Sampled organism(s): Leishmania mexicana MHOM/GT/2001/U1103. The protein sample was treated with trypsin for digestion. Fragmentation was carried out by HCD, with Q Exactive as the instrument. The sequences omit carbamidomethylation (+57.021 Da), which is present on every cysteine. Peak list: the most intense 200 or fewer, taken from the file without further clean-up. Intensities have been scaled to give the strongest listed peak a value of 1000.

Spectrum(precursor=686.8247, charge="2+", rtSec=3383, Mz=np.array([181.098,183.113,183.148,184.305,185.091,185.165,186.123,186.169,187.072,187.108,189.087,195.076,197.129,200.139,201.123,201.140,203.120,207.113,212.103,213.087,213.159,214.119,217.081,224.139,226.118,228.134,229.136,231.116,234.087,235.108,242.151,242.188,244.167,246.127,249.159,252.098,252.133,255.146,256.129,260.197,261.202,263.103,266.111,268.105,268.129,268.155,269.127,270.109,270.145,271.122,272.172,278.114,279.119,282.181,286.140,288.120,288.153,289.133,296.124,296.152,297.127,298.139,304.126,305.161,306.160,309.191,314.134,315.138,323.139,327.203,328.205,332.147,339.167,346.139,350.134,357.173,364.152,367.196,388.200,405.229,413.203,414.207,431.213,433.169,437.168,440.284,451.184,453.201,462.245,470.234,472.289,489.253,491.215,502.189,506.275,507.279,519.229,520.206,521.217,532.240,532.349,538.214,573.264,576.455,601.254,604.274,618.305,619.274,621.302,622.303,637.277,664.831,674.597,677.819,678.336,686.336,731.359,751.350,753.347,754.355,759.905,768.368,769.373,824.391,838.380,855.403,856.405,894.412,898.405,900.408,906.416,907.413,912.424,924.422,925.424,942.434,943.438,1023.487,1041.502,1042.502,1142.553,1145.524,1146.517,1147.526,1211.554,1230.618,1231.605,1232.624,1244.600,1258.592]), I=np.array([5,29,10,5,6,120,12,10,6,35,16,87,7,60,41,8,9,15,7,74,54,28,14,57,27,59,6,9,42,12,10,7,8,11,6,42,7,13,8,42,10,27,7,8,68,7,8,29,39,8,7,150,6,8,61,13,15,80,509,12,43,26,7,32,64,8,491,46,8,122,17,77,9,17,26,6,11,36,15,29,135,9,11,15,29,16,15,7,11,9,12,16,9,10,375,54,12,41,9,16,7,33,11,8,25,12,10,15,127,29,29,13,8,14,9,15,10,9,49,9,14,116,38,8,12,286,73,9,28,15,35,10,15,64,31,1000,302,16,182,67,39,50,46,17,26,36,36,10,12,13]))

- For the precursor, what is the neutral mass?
  M = (m/z − 1.00728) × 2 = 1371.635 Da.

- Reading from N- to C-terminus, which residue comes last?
  Arginine (R)

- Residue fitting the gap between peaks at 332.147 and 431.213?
  A gap of 99.066 fits valine (V), residue mass 99.068.

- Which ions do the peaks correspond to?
  m/z 306.160: y2+
m/z 405.229: y3+
m/z 506.275: y4+
m/z 621.302: y5+
m/z 768.368: y6+
m/z 855.403: y7+
m/z 942.434: y8+
m/z 1041.502: y9+
m/z 1142.553: y10+
m/z 332.147: b3+
m/z 431.213: b4+
m/z 289.133: y2-NH3+
m/z 388.200: y3-NH3+
m/z 489.253: y4-NH3+
m/z 604.274: y5-NH3+
m/z 751.350: y6-NH3+
m/z 838.380: y7-NH3+
m/z 924.422: y8-H2O+
m/z 1023.487: y9-H2O+
m/z 213.087: b2-H2O+
m/z 314.134: b3-H2O+
m/z 413.203: b4-H2O+
m/z 677.819: prec-H2O++
m/z 183.113: TV-H2O internal
m/z 187.108: VS internal
m/z 189.087: ST internal
m/z 201.123: TV internal
m/z 203.120: VM-CO internal
m/z 207.113: SF-CO internal
m/z 217.081: DT internal
m/z 231.116: VM internal
m/z 235.108: SF internal
m/z 263.103: FD internal
m/z 270.145: STV-H2O internal
m/z 288.153: STV internal
m/z 346.139: FDT-H2O internal
m/z 350.134: SFD internal
m/z 364.152: FDT internal
m/z 437.168: SSFD internal
m/z 451.184: SFDT internal
m/z 315.138: b3-H2O+ isotope
m/z 414.207: b4-H2O+ isotope
m/z 507.279: y4+ isotope
m/z 622.303: y5+ isotope
m/z 769.373: y6+ isotope
m/z 856.405: y7+ isotope
m/z 925.424: y8-H2O+ isotope
m/z 943.438: y8+ isotope
m/z 1042.502: y9+ isotope

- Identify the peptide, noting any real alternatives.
  #1 (ac)-TSTVSSFDTVMR | secure